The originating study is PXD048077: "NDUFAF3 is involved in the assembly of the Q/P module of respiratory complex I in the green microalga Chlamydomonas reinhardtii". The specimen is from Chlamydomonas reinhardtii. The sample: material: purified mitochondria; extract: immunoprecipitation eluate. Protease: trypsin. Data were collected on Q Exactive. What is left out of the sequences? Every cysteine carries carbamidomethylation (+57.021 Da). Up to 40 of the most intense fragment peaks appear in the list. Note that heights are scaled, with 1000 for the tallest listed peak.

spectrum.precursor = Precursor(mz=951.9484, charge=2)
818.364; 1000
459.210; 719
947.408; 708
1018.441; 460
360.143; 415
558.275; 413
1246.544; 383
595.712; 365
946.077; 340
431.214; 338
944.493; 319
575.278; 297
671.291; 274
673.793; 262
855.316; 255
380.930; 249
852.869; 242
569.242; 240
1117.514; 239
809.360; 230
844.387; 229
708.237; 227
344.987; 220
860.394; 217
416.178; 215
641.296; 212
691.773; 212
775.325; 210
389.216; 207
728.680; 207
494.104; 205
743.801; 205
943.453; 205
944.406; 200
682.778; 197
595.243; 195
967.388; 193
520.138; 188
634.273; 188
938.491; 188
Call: TEEVVVEVAEGDAADVDR
Conf.: almost certain
Modified residues: none
Intensity explained: 47%
Backbone bonds with an ion: 10 of 17
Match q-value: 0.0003
Protein match: Aldehyde dehydrogenase domain-containing protein (CHLRE_12g500150v5, A0A2K3D399)
Taxon: Chlamydomonas reinhardtii
Measured neutral mass: 1901.882 Da
Order not fixed by the main ion series: T1-E3, G11-A13, A14-D15, V16-R18
Fragment ions: 389.216 (y3) | 575.278 (y5) | 818.364 (y8) | 947.408 (y9) | 1018.441 (y10) | 1117.514 (y11) | 1246.544 (y12) | 360.143 (b3) | 459.210 (b4) | 558.275 (b5) | 938.491 (b9-H2O) | 431.214 (a4) | 943.453 (precursor-NH3²⁺)